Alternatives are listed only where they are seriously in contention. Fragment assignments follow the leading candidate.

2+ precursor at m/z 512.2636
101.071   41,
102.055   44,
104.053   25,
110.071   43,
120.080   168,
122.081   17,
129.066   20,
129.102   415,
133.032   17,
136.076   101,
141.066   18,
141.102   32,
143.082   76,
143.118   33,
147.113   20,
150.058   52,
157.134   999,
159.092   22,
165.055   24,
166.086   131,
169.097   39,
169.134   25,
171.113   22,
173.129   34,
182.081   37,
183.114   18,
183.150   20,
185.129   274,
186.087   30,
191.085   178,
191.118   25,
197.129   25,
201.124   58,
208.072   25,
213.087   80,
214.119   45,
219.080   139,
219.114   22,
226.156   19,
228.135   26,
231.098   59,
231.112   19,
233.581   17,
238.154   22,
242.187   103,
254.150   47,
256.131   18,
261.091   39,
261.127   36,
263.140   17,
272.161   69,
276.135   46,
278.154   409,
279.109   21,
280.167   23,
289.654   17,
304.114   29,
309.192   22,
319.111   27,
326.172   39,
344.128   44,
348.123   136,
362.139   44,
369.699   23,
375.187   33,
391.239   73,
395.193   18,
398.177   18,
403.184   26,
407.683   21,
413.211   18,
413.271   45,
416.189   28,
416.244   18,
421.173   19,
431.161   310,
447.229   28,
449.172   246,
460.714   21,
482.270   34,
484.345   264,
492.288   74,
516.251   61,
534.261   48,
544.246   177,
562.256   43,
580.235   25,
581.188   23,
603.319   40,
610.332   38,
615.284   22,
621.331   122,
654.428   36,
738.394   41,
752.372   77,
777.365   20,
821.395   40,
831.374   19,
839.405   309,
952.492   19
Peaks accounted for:
102.06	imm E
104.05	imm M
150.06	y1
157.13	a2
185.13	b2
254.15	b3-H2O
261.13	y2-NH3
272.16	b3
278.15	y2
344.13	internal-MET-H2O
348.12	internal-SME
362.14	internal-MET
391.24	y3
449.17	internal-SMET
492.29	y4
603.32	y5-H2O
615.28	b6-H2O
621.33	y5
752.37	y6
821.40	y7-H2O
839.41	y7
952.49	y8
Rank 1: ALSMETIKM
Confidence in the match: near certain
Runners-up: none in contention
Monoisotopic mass: 1022.5140 Da; Intensity explained: 44%; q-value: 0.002; Source protein: RRM domain-containing protein (rbm-34, Q95QL3); Protein positions: 304-312; Organism: Caenorhabditis elegans; Measured neutral mass: 1022.513 Da; Specificity: one end was not made by the enzyme; Order not shown by the fragments: none

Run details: Sample: Caenorhabditis elegans. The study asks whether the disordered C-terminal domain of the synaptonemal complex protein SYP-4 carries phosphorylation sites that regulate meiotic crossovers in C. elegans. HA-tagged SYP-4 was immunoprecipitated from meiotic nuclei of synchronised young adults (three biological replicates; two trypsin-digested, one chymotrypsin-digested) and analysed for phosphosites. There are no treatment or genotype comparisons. Sample conditions: strain: syp-4::ha(ie29); gfp::cosa-1(meIs8); genotype: HA-tagged SYP-4, GFP-tagged COSA-1; material: meiotic nuclei from germline; time: young adult (48 hours after L1); medium: peptone-enriched nematode growth medium with E. coli OP50; treatment: bait: anti-HA antibody (SYP-4::HA); extract: anti-HA immunoprecipitation, in-gel digestion. Digestion: chymotrypsin.